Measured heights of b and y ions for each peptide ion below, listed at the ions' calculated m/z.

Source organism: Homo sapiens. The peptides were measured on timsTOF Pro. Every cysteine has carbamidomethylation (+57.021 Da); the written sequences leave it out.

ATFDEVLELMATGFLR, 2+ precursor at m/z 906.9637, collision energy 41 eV
{435.271, 73} y3
{492.293, 50} y4
{564.230, 76} b5
{593.341, 46} y5
{663.298, 58} b6
{664.378, 100} y6
{776.383, 49} b7
{795.418, 60} y7
{905.425, 49} b8
{908.502, 82} y8
{1018.509, 72} b9
{1037.545, 73} y9
{1150.629, 9} y10
{1220.587, 33} b11

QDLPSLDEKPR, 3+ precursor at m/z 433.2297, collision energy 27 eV
{272.172, 50} y2
{322.672, 48} y5(2+)
{357.177, 29} b3
{400.267, 46} y3
{422.730, 41} y7(2+)
{471.256, 65} y8(2+)
{527.798, 49} y9(2+)
{529.309, 40} y4
{541.262, 44} b5
{585.312, 29} y10(2+)
{644.336, 100} y5
{757.420, 51} y6
{844.452, 28} y7
{941.505, 41} y8

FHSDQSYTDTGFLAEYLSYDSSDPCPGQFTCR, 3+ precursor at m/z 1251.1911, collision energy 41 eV
{561.745, 49} y9(2+)
{583.266, 50} y4
{693.784, 57} b12(2+)
{702.284, 37} b6
{711.324, 61} y5
{785.844, 61} b14(2+)
{845.335, 54} y14(2+)
{850.365, 40} b15(2+)
{865.348, 72} b7
{865.398, 43} y7
{988.439, 46} b17(2+)
{1026.925, 23} y17(2+)
{1031.955, 60} b18(2+)
{1091.446, 38} y18(2+)
{1122.482, 100} y9
{1126.965, 43} y19(2+)
{1171.000, 69} b20(2+)
{1237.509, 37} y10
{1239.491, 34} b11
{1258.032, 54} b22(2+)
{1315.546, 35} b23(2+)
{1444.087, 75} b25(2+)
{1444.113, 24} y25(2+)
{1570.681, 19} b14

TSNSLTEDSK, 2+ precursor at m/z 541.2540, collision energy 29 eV
{349.172, 26} y3
{503.246, 59} b5
{579.262, 100} y5
{692.346, 33} y6
{779.378, 45} y7
{893.421, 28} y8

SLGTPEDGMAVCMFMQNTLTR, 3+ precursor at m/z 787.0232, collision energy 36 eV
{432.224, 61} y7(2+)
{490.298, 62} y4
{585.288, 52} b6
{604.341, 26} y5
{651.294, 71} y10(2+)
{700.315, 21} b7
{732.400, 77} y6
{757.336, 100} b8
{801.867, 68} y13(2+)
{863.440, 16} y7
{959.414, 27} b10
{1010.509, 37} y8
{1058.482, 56} b11
{1218.513, 39} b12
{1301.580, 37} y10
{1349.553, 29} b13

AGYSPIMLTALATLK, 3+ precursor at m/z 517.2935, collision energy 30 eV
{379.161, 69} b4
{432.282, 59} y4
{476.214, 72} b5
{545.366, 58} y5
{586.360, 100} y11(2+)
{589.298, 43} b6
{616.403, 73} y6
{717.451, 76} y7
{720.339, 39} b7
{830.535, 52} y8
{961.575, 55} y9
{1171.712, 40} y11

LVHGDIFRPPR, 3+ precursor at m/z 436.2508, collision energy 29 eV
{350.219, 67} b3
{369.224, 50} y3
{393.243, 9} y6(2+)
{450.756, 66} y7(2+)
{479.267, 75} y8(2+)
{522.267, 64} b5
{525.326, 35} y4
{547.796, 100} y9(2+)
{597.331, 57} y10(2+)
{635.351, 54} b6
{672.394, 48} y5
{785.478, 45} y6
{957.526, 83} y8

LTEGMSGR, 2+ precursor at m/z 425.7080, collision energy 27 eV
{319.172, 32} y3
{450.213, 52} y4
{507.234, 51} y5
{619.276, 39} b6
{636.277, 91} y6
{737.325, 100} y7

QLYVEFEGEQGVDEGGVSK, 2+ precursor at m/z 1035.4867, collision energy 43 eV
{234.145, 64} y2
{390.235, 51} y4
{633.324, 28} b5
{691.326, 34} y7
{790.394, 100} y8
{847.416, 51} y9
{1161.538, 46} y12

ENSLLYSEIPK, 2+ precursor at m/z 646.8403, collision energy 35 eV
{244.166, 92} y2
{486.292, 70} y4
{557.293, 74} b5
{736.388, 58} y6
{849.472, 100} y7
{962.556, 34} y8
{1049.515, 9} b9
{1049.588, 49} y9

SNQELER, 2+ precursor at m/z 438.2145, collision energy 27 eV
{304.162, 53} y2
{417.246, 45} y3
{546.288, 100} y4
{572.267, 61} b5
{674.347, 52} y5
{788.390, 47} y6

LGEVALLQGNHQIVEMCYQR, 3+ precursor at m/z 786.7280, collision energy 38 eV
{300.155, 74} b3
{303.178, 29} y2
{399.224, 68} b4
{466.241, 38} y3
{470.261, 24} b5
{583.345, 30} b6
{626.271, 19} y4
{630.838, 48} b12(2+)
{682.316, 44} y10(2+)
{696.429, 29} b7
{739.337, 41} y11(2+)
{757.312, 54} y5
{767.848, 38} y12(2+)
{801.436, 49} b15(2+)
{824.488, 23} b8
{831.877, 75} y13(2+)
{886.355, 69} y6
{888.419, 71} y14(2+)
{944.961, 75} y15(2+)
{946.971, 15} b17(2+)
{980.480, 100} y16(2+)
{985.423, 31} y7
{1030.014, 43} y17(2+)
{1094.536, 10} y18(2+)
{1098.507, 14} y8
{1123.046, 42} y19(2+)
{1132.611, 22} b11
{1226.566, 34} y9
{1260.670, 15} b12
{1363.625, 20} y10
{1472.822, 8} b14

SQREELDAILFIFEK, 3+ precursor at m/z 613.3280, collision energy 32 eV
{276.155, 54} y2
{423.224, 67} y3
{630.284, 91} b5
{683.376, 64} y5
{743.368, 70} b6
{796.460, 86} y6
{858.395, 100} b7
{909.544, 51} y7
{929.432, 70} b8
{980.582, 60} y8
{1042.516, 80} b9
{1095.609, 46} y9